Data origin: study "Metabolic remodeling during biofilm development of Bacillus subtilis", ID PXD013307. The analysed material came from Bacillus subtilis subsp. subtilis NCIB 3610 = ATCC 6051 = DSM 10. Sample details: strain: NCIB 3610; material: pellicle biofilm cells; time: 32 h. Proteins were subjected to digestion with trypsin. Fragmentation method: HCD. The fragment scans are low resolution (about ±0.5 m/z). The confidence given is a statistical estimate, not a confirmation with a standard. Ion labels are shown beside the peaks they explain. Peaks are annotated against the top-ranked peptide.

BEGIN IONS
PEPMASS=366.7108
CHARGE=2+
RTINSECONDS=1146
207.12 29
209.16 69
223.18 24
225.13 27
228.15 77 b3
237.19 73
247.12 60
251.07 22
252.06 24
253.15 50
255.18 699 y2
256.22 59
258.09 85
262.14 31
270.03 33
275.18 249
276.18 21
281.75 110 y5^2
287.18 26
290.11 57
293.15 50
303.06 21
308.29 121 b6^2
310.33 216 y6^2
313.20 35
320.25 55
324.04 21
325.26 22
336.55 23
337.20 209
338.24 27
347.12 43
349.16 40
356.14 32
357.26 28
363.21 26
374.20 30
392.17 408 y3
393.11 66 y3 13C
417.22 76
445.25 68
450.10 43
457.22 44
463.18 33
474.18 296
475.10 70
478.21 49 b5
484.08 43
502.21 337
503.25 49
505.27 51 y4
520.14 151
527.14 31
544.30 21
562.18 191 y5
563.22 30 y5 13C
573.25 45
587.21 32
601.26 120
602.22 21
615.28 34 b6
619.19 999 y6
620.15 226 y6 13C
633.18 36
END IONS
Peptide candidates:
#1 LGGIHHV - secure
Formula: C33H53N11O8; Intensity explained: 51%; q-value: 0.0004; Residues whose order the peaks leave open: none